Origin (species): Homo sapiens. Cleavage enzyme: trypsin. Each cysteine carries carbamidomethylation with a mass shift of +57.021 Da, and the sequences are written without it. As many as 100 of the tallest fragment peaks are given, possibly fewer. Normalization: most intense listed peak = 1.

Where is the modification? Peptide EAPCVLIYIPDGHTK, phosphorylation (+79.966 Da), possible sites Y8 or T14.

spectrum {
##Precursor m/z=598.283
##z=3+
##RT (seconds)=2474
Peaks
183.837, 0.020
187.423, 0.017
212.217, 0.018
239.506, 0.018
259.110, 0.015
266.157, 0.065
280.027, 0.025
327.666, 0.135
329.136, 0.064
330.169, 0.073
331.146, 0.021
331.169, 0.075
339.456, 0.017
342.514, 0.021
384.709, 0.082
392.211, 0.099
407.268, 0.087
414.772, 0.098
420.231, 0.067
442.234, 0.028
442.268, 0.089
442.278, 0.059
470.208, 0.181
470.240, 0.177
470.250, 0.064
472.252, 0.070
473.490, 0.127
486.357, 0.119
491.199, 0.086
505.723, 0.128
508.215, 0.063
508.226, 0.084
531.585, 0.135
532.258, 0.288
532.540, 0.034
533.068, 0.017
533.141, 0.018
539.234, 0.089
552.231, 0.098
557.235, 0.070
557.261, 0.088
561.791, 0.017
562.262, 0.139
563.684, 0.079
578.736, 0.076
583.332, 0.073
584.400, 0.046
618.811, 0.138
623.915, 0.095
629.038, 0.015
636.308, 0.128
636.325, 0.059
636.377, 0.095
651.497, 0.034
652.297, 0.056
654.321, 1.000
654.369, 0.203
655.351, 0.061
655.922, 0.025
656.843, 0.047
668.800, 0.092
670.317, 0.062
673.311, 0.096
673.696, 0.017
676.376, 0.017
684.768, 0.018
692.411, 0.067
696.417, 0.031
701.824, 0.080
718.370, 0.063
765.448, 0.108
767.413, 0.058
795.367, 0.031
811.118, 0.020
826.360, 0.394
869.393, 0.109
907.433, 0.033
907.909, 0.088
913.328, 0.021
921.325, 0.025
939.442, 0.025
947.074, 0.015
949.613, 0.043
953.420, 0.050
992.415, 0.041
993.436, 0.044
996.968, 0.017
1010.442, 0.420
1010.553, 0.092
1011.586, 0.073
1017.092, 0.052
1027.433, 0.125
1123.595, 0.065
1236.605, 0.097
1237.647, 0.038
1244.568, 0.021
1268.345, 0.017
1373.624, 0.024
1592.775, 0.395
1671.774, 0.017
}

The site is Y8: EAPCVLIY[Phospho]IPDGHTK. The site that agrees with y6^2 at 327.666, y5 at 557.261 and y6 at 654.321 is Y8 and not T14.

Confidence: 0.99
Peak identities: 654.32: y6; 1010.44: y8; 1592.78: y13; 826.36: internal-PCVLIY[Phospho]; 470.21: internal-LIY[Phospho]; 562.26: y9^2; 618.81: y10^2; 327.67: y6^2; 636.31: y6-H2O; 505.72: y8^2; 1236.61: y10; 539.23: b5-H2O; 557.26: y5; 583.33: internal-PCVLI; 557.24: b5; 508.22: internal-PDGHT; 670.32: b6; 767.41: y7; 992.42: y8-H2O; 442.23: y4